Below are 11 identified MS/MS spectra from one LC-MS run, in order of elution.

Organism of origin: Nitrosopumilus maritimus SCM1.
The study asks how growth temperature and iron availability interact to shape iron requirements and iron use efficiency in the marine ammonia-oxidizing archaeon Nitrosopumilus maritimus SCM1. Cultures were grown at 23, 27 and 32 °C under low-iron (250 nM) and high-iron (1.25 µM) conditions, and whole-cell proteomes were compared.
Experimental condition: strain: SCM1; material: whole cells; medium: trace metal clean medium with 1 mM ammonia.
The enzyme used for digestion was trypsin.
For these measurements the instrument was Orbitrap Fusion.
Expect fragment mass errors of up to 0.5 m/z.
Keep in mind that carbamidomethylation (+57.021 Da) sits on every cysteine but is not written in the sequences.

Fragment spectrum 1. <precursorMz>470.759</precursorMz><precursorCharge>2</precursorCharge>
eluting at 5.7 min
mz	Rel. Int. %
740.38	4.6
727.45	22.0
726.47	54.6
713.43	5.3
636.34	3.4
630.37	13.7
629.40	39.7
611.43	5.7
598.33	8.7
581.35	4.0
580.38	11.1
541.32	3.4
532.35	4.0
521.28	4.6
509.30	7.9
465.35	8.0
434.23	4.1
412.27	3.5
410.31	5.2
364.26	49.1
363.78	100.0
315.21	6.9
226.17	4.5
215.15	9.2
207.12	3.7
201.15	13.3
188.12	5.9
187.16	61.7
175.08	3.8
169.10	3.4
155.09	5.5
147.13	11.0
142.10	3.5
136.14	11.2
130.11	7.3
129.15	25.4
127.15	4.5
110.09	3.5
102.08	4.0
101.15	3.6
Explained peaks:
y1-H2O 129.15
y1 147.13
a2 187.16
b2 215.15
y6++ 315.21
y7++ 363.78
y5 532.35
y6-H2O 611.43
y6 629.40
y6 iso1 630.37
y7 726.47
y7 iso1 727.45
Call: DVPPNTVAK
Chance of being right: 99%
Could also be: n/a
Mods: none | Molecular formula: C41H69N11O14 | Bonds covered: 4 of 8 | Residues the ladder does not order: D1-V2, N5-A8

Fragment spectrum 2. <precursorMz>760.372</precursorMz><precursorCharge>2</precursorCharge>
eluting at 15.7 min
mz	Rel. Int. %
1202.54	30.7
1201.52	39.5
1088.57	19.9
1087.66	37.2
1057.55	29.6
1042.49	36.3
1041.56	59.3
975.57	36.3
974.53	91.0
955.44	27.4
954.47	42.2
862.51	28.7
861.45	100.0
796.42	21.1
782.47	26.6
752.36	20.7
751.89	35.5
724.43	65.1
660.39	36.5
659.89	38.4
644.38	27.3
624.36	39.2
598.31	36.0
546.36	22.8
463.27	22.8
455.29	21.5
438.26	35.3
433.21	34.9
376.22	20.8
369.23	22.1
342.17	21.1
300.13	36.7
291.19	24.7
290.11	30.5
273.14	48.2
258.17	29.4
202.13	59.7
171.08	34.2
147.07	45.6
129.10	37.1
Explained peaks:
y1-H2O 129.10
y1 147.07
b2 202.13
y2-NH3 258.17
b3 273.14
y3 376.22
b4 433.21
y4 463.27
b5 546.36
y10++ 624.36
y11++ 659.89
y6 724.43
b7 796.42
y7 861.45
y7 iso1 862.51
y8 974.53
y8 iso1 975.57
b9 1057.55
y9 1087.66
y9 iso1 1088.57
Call: SNACILHNFSTQK
Chance of being right: 99%
Could also be: n/a
Mods: only the fixed ones | Molecular formula: C64H102N20O21S | Bonds covered: 9 of 12 | Residues the ladder does not order: S1-N2, N8-F9, T11-Q12

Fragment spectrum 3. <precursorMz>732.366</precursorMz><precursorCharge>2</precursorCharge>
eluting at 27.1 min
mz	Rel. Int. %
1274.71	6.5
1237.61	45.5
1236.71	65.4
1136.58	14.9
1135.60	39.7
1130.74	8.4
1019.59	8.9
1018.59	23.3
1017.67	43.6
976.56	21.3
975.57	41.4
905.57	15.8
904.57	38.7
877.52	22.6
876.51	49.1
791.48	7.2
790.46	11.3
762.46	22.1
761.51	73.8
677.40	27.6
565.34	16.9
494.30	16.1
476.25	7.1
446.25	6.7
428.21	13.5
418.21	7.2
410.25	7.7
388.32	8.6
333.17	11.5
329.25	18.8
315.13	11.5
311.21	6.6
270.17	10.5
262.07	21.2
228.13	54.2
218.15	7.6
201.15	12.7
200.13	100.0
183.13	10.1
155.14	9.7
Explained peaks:
a2 200.13
y2 218.15
b2 228.13
b3-H2O 311.21
b3 329.25
y6++ 333.17
y4-H2O 476.25
y4 494.30
y5 565.34
y7 761.51
y7 iso1 762.46
y8 876.51
y8 iso1 877.52
y9 975.57
y9 iso1 976.56
y10 1135.60
y10 iso1 1136.58
y11 1236.71
y11 iso1 1237.61
Call: NITCVDPVAFEAK
Chance of being right: 99%
Could also be: n/a
Mods: only the fixed ones | Molecular formula: C64H102N16O21S | Bonds covered: 9 of 12 | Residues the ladder does not order: N1-I2, F10-E11, A12-K13

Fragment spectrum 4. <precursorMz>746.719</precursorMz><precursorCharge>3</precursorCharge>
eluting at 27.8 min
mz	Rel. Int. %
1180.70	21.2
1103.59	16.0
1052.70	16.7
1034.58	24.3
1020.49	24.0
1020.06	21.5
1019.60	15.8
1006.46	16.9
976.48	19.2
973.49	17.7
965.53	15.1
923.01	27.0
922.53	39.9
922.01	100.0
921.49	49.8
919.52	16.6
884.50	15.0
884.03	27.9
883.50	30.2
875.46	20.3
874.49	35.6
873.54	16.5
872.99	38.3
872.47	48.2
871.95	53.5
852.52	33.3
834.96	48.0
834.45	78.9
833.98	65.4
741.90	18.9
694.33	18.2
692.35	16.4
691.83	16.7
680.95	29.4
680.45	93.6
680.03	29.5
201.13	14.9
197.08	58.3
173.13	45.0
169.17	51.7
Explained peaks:
a2 173.13
b2 201.13
y6 680.45
y13++ 691.83
y17++ 871.95
y8 874.49
y8 iso1 875.46
y18++ 921.49
y20++ 1019.60
Call: TVPVVGGFVGADQHGHVTTFGR
Chance of being right: 90%
Could also be: n/a
Mods: none | Molecular formula: C100H152N30O29 | Bonds covered: 6 of 21 | Residues the ladder does not order: T1-V2, P3-V4, G6-V9, G10-H14, G15-H16, V17-R22

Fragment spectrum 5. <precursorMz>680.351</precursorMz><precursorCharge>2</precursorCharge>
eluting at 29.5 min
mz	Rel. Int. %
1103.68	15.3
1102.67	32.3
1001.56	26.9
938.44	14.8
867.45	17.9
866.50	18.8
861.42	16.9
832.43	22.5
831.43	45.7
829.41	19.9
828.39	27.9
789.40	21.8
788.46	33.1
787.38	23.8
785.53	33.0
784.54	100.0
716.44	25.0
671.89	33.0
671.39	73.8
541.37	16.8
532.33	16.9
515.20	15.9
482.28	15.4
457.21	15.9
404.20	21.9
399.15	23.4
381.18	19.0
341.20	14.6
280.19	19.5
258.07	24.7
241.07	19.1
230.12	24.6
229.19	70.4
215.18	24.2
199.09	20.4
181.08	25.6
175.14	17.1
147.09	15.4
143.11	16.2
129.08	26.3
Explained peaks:
y1-H2O 129.08
y1 147.09
b2-NH3 241.07
b2 258.07
b3-H2O 341.20
b4-NH3 399.15
y3 404.20
y4-NH3 515.20
y4 532.33
parent-H2O++ 671.39
y6 716.44
b8 828.39
y7 831.43
y7 iso1 832.43
b9-H2O 938.44
y9 1001.56
y10 1102.67
y10 iso1 1103.68
Call: QETGLDAIQWAK
Chance of being right: 99%
Could also be: n/a
Mods: none | Molecular formula: C60H94N16O20 | Bonds covered: 7 of 11 | Residues the ladder does not order: Q1-E2, G4-L5, A7-I8, W10-A11

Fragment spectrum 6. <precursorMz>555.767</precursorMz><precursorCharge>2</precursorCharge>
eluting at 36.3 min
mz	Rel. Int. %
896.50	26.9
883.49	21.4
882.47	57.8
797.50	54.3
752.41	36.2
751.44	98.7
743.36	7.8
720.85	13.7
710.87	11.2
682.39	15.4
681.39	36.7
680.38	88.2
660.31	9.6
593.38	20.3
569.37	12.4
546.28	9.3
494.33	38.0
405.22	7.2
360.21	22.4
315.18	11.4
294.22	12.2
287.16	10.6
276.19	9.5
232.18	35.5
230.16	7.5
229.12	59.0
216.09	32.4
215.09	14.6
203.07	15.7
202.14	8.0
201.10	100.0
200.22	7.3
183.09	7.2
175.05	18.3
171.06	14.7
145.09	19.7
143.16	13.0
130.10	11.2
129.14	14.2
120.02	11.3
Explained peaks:
Imm-F 120.02
y1 175.05
a2 201.10
y2-NH3 215.09
b2 229.12
y2 232.18
b3 360.21
y4 494.33
y5 593.38
y6 680.38
y6 iso1 681.39
y7 751.44
y7 iso1 752.41
y8 882.47
y8 iso1 883.49
Call: DLMASVFDGR
Chance of being right: 99%
Could also be: n/a
Mods: none | Molecular formula: C47H75N13O16S | Bonds covered: 7 of 9 | Residues the ladder does not order: D1-L2, F7-D8

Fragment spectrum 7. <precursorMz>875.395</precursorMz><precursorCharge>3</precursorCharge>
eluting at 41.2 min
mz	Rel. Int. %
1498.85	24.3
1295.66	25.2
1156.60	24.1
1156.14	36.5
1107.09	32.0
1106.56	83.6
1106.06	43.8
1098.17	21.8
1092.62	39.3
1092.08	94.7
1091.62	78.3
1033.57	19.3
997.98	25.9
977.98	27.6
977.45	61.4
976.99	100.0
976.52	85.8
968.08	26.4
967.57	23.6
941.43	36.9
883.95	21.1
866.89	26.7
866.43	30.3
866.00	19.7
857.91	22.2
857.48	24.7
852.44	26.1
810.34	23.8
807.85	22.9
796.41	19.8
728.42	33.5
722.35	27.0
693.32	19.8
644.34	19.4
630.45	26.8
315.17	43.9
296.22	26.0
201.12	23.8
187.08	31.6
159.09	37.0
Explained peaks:
a2 159.09
b2 187.08
b3 315.17
b6 630.45
y14++ 883.95
y15++ 941.43
y16++ 997.98
y18++ 1106.06
Call: GEQVSELDLCDEMSDELKEEIR
Chance of being right: 90%
Could also be: n/a
Mods: only the fixed ones | Molecular formula: C106H174N28O45S2 | Bonds covered: 6 of 21 | Residues the ladder does not order: G1-E2, S5-E6, L9-R22

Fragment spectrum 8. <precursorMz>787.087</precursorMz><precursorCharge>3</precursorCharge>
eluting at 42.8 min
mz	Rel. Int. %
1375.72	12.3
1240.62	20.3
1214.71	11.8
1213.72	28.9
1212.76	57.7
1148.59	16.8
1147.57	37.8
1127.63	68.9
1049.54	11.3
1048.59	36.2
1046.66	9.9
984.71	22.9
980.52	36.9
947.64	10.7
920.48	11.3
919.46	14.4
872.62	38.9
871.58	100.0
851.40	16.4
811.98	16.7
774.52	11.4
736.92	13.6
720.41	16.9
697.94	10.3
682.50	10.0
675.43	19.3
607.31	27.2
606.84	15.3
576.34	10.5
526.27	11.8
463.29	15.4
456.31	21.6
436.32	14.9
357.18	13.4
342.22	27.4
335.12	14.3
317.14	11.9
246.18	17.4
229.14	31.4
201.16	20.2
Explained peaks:
b3 357.18
y8++ 436.32
y4 463.29
y5 576.34
y11++ 607.31
y6 675.43
b6 720.41
y7 774.52
y8 871.58
y8 iso1 872.62
b8 919.46
y9 984.71
b9 1048.59
b9 iso1 1049.54
b10 1147.57
b10 iso1 1148.59
y11 1212.76
y11 iso1 1213.72
b12 1375.72
Call: IKDEYAQAEVPMLPVVIGMQK
Chance of being right: 98%
Could also be: n/a
Mods: none | Molecular formula: C106H175N25O31S2 | Bonds covered: 11 of 20 | Residues the ladder does not order: I1-D3, E4-A6, Q7-A8, P11-M12, G18-K21

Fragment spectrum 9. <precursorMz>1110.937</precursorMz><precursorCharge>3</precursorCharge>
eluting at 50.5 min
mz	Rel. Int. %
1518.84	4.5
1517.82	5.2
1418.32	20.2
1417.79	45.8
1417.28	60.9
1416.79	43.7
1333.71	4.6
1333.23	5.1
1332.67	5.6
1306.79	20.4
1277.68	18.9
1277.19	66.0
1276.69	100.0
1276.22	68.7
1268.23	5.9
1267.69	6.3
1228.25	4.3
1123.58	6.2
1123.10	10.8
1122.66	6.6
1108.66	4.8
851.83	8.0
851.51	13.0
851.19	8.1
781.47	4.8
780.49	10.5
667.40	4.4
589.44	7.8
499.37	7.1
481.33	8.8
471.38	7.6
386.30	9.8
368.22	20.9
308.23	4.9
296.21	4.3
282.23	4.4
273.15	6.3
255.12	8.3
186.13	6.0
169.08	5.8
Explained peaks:
b2-NH3 169.08
b2 186.13
b3-H2O 255.12
b3 273.15
y5++ 296.21
b4-H2O 368.22
b4 386.30
a5 471.38
b5-H2O 481.33
b5 499.37
b7 667.40
b8 780.49
b8 iso1 781.47
y23+++ 851.51
y20++ 1122.66
y23++ 1276.22
y24++ 1332.67
y26++ 1416.79
y13 1517.82
y13 iso1 1518.84
Call: GQSIIPAIPPIPGTEITQPSKQDLEEIFSPK
Chance of being right: 90%
Could also be: n/a
Mods: none | Molecular formula: C151H244N36O48 | Bonds covered: 9 of 30 | Residues the ladder does not order: G1-Q2, P6-A7, P9-I11, P12-Q18, P19-E26, I27-K31

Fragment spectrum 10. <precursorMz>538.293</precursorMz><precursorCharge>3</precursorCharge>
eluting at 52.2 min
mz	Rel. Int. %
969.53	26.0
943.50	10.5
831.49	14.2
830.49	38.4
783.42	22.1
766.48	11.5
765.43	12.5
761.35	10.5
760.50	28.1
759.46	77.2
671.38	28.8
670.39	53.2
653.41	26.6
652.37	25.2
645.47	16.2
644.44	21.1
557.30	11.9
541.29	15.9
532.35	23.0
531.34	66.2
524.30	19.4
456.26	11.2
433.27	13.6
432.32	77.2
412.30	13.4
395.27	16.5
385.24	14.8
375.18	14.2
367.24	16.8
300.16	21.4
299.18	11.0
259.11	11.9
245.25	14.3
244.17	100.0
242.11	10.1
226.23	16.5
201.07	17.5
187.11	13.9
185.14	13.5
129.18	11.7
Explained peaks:
y1-H2O 129.18
y2-H2O 226.23
b2 242.11
y2 244.17
b3 299.18
y3 375.18
b4-NH3 395.27
b4 412.30
y4 432.32
y4 iso1 433.27
b5-NH3 524.30
y5 531.34
y5 iso1 532.35
b5 541.29
y6 644.44
b6-H2O 652.37
b6-NH3 653.41
b6 670.39
b6 iso1 671.38
y7 759.46
y7 iso1 760.50
b7-H2O 765.43
b7 783.42
y8 830.49
y8 iso1 831.49
y9 943.50
b9 969.53
Call: QLGIEELADLVGMPK
Chance of being right: 99%
Could also be: n/a
Mods: none | Molecular formula: C71H121N17O23S | Bonds covered: 12 of 14 | Residues the ladder does not order: Q1-L2, P14-K15

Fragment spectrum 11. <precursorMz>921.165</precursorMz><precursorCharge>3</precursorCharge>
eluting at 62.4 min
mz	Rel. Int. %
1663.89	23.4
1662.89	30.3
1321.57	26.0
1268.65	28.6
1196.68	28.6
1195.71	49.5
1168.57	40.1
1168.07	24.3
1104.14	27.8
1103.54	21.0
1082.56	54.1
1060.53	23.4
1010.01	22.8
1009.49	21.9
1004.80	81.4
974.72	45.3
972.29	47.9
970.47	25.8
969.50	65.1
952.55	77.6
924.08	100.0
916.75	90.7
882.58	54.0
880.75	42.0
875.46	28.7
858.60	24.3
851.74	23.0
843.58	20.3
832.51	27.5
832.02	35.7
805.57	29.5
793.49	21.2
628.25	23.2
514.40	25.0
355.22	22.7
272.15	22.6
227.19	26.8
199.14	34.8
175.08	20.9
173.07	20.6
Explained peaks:
y1 175.08
a2 199.14
b2 227.19
y15++ 832.02
y8 882.58
y9 969.50
y9 iso1 970.47
y18-H2O++ 972.29
y19++ or b20-H2O++ 1009.49
y20++ 1060.53
y10 1082.56
y21++ 1103.54
y22++ 1168.57
y11 1195.71
y24++ 1268.65
y15 1662.89
y15 iso1 1663.89
Call: ILTVESTGALNPEQIILSGVEEVGHR
Chance of being right: 90%
Could also be: n/a
Mods: none | Molecular formula: C120H201N33O41 | Bonds covered: 10 of 25 | Residues the ladder does not order: T3-V4, T7-N11, P12-I15, G19-H25